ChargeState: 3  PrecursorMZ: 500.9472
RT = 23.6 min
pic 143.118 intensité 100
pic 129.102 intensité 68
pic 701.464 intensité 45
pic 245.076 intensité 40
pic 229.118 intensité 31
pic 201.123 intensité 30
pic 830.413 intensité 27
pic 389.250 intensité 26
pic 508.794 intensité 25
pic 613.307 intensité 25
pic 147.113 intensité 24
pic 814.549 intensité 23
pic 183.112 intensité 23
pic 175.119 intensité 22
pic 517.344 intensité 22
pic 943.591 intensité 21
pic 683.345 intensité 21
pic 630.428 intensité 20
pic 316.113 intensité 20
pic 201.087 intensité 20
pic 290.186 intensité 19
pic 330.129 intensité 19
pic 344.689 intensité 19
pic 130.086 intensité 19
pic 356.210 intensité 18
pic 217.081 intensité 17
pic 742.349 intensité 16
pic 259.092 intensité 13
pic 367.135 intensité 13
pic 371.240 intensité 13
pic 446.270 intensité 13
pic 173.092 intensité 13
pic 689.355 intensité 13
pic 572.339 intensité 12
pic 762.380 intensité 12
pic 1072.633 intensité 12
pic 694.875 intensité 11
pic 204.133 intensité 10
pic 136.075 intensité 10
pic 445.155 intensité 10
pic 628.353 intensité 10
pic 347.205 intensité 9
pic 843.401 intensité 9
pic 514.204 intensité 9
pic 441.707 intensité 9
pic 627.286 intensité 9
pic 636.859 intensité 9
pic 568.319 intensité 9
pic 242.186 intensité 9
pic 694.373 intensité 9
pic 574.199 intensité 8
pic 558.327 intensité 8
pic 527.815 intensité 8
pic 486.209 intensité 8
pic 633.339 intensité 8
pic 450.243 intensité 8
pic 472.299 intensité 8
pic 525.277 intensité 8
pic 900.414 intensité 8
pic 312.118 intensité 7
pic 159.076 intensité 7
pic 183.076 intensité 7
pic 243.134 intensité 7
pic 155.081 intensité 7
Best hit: LDEAEQ[Deamidated]LALKGGKK - uncertain; alternatively LDEAEQ[Deamidated]IALKGGKK - uncertain
I/L variants: identical fragment masses.
Measured neutral mass: 1499.820 Da
Peak annotations, taking the likeliest candidate:
- y1-H2O, 129.10
- y1-NH3, 130.09
- y1, 147.11
- a2, 201.12
- b2, 229.12
- int. EAE-H2O, 312.12
- int. DEA, 316.11
- int. EAE, 330.13
- y4-H2O, 371.24
- y4, 389.25
- int. DEAE, 445.16
- y9++, 472.30
- y5, 517.34
- y10-H2O++, 527.82
- y11++, 572.34
- y12-NH3++, 628.35
- y6, 630.43
- y12++, 636.86
- y13++, 694.37
- y13++ 13C, 694.88
- y7, 701.46
- y8, 814.55
- y9, 943.59
- y10, 1072.63

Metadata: The sample comes from Homo sapiens. Recorded for this sample: clinical group: histologically normal; time: fetal; material: heart; extract: basic reversed-phase peptide fractionation; method: basic reversed-phase fractionation, LTQ Orbitrap Elite; fraction: 07. Digest: trypsin. Acquired with HCD fragmentation.